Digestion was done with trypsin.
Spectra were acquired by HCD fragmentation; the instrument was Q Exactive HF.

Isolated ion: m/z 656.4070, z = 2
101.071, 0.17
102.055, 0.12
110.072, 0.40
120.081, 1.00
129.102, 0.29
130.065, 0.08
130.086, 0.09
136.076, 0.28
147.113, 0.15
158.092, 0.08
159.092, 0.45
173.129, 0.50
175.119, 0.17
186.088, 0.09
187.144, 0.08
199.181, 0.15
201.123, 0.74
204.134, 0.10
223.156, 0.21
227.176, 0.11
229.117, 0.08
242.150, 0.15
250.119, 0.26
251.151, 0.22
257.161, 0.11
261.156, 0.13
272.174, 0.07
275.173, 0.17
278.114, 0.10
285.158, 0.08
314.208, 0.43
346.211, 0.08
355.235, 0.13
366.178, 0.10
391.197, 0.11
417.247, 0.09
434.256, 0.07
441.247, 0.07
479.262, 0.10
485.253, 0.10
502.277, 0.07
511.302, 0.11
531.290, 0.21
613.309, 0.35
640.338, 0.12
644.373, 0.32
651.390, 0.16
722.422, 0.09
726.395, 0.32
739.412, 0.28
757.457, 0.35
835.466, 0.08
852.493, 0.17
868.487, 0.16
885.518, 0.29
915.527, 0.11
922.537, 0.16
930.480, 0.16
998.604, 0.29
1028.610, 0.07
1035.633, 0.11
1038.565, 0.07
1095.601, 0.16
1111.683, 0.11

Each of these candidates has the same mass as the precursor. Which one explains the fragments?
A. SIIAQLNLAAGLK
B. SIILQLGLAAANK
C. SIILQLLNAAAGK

C, namely SIILQLLNAAAGK.

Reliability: 0.99
Fragment assignments: 147.113 [y1]; 204.134 [y2]; 275.173 [y3]; 346.211 [y4]; 417.247 [y5]; 531.290 [y6]; 644.373 [y7]; 757.457 [y8]; 885.518 [y9]; 998.604 [y10]; 1111.683 [y11]; 201.123 [b2]; 314.208 [b3]; 129.102 [y1-H2O]; 130.086 [y1-NH3]; 257.161 [y3-H2O]; 868.487 [y9-NH3]; 173.129 [a2]; 355.235 [int. ILQ]; 101.071 [immonium Q]